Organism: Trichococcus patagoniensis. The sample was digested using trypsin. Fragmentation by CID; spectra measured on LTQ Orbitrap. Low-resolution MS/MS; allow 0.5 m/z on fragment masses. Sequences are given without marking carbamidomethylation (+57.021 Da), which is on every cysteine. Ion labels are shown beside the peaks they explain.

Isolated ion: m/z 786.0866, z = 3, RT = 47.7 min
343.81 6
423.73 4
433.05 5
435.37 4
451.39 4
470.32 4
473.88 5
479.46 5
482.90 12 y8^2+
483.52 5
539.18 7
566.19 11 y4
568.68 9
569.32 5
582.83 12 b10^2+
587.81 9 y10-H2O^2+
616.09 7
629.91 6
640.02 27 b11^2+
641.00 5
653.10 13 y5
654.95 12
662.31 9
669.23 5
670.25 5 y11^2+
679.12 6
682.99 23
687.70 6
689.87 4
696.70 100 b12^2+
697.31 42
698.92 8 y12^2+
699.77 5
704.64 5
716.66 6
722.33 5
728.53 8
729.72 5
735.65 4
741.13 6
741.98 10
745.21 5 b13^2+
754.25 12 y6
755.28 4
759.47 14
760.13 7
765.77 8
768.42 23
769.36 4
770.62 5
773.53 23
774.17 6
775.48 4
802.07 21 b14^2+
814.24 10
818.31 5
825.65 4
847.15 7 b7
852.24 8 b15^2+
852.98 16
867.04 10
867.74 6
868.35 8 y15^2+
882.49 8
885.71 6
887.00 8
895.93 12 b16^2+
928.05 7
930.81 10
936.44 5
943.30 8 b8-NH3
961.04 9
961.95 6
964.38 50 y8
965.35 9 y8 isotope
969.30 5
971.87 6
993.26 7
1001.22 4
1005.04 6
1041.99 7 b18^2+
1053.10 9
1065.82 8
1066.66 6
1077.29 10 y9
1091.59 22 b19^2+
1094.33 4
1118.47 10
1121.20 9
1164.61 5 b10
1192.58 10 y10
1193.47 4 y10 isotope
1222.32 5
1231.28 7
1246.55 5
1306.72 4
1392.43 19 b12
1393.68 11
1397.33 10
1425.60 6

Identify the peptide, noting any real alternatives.
ELHQIPEIGFDLPLTSEYVR (99%)

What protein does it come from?
Hippurate hydrolase (C8U37_1306, A0A2T5I8V3), residues 19 to 38.

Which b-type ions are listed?
b7, b10, b11, b12, b13, b14, b15, b16, b18 and b19.

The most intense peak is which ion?
The peak at m/z 696.70 is b12^2+: the first 12 residues (ELHQIPEIGFDL), charge 2+.

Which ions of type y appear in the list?
y4, y5, y6, y8, y9, y10, y11, y12 and y15.